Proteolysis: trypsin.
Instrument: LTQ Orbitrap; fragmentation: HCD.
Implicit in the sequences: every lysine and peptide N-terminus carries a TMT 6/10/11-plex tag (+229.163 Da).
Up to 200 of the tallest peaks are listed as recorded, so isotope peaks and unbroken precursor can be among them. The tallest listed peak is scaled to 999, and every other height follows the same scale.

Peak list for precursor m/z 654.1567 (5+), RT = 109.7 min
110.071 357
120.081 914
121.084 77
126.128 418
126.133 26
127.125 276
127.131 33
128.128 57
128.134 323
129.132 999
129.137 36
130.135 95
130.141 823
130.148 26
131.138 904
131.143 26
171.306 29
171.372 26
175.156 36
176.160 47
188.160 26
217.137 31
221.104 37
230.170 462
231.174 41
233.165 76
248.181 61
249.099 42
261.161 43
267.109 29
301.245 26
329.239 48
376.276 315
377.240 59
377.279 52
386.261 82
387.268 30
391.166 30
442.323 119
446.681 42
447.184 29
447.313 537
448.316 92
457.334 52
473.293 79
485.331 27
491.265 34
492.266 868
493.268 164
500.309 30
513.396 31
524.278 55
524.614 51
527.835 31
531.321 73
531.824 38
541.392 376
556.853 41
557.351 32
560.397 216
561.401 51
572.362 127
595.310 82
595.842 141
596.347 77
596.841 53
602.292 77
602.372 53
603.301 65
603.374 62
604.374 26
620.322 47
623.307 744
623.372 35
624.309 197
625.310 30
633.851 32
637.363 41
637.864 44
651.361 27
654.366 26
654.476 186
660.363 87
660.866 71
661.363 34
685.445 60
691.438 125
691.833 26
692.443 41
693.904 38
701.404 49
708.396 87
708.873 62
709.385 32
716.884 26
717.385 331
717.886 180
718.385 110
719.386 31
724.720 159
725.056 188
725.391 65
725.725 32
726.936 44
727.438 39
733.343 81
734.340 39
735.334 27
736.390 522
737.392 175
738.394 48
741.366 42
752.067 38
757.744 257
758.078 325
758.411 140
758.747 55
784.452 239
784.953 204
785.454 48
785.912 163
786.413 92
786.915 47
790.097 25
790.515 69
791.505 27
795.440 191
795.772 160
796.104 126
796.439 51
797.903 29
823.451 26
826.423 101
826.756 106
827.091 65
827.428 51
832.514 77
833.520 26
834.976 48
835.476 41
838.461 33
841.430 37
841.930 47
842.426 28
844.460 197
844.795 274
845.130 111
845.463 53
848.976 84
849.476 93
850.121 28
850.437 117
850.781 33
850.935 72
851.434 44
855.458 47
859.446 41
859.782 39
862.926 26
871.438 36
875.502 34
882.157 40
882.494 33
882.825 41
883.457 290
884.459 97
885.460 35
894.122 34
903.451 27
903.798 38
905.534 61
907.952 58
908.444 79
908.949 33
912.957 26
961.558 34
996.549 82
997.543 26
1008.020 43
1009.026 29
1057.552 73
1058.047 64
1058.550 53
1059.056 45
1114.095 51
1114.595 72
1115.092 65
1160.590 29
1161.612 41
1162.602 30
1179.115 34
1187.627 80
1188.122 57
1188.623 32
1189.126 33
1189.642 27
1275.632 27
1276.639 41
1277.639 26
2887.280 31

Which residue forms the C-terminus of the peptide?
That is lysine (K).

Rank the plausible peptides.
* FDMIFIVKDEHNEERDVMLAK [0.99]

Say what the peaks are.
imm(H) 110.071
imm(F) 120.081
imm(F)+i 121.084
reporter 126.128
reporter 126.133
reporter 127.125
reporter 127.131
reporter 128.128
reporter 128.134
reporter 129.132
reporter 129.137
reporter 130.135
reporter 130.141
reporter 130.148
reporter 131.138
reporter 131.143
tag ion 230.170
tag ion+i 231.174
internal-IF-CO 233.165
internal-EH-H2O 249.099
internal-IF 261.161
internal-EH 267.109
y1 376.276
b1 377.240
y1+i 377.279
y2 447.313
y2+i 448.316
internal-VK 457.334
internal-KD 473.293
b2 492.266
b2+i 493.268
y11^3 524.278
y11^3+i 524.614
y7^2 531.321
y7^2+i 531.824
y3 560.397
y3+i 561.401
internal-VKD 572.362
a3 595.310
y8^2 595.842
y8^2+i 596.347
b3 623.307
b3+i 624.309
b3+2i 625.310
y9-H2O^2 651.361
y9^2 660.363
y9^2+i 660.866
y9^2+2i 661.363
internal-IVKD 685.445
y4 691.438
y4+i 692.443
internal-VKDE 701.404
a4 708.396
y10-NH3^2 708.873
y10^2 717.385
y10^2+i 717.886
y10^2+2i 718.385
y14^3 724.720
y14^3+i 725.056
y14^3+2i 725.391
y14^3+3i 725.725
b8^2 726.936
b8^2+i 727.438
b4 736.390
b4+i 737.392
b4+2i 738.394
y15^3 757.744
y15^3+i 758.078
y15^3+2i 758.411
y15^3+3i 758.747
b9^2 784.452
b9^2+i 784.953
b9^2+2i 785.454
y11^2 785.912
y11^2+i 786.413
y11^2+2i 786.915
y16^3 795.440
y16^3+i 795.772
y16^3+2i 796.104
y16^3+3i 796.439
b16^3 826.423
b16^3+i 826.756
b16^3+2i 827.091
b16^3+3i 827.428
y12-H2O^2 841.430
y12-NH3^2 841.930
y12-NH3^2+i 842.426
y17^3 844.460
y17^3+i 844.795
y17^3+2i 845.130
y17^3+3i 845.463
b10^2 848.976
b10^2+i 849.476
y12^2 850.437
y12^2+i 850.935
y12^2+2i 851.434
a5 855.458
b17^3 859.446
b17^3+i 859.782
y18^3 882.157
y18^3+i 882.494
y18^3+2i 882.825
b5 883.457
b5+i 884.459
b5+2i 885.460
y6 905.534
y13^2 907.952
b6 996.549
b6+i 997.543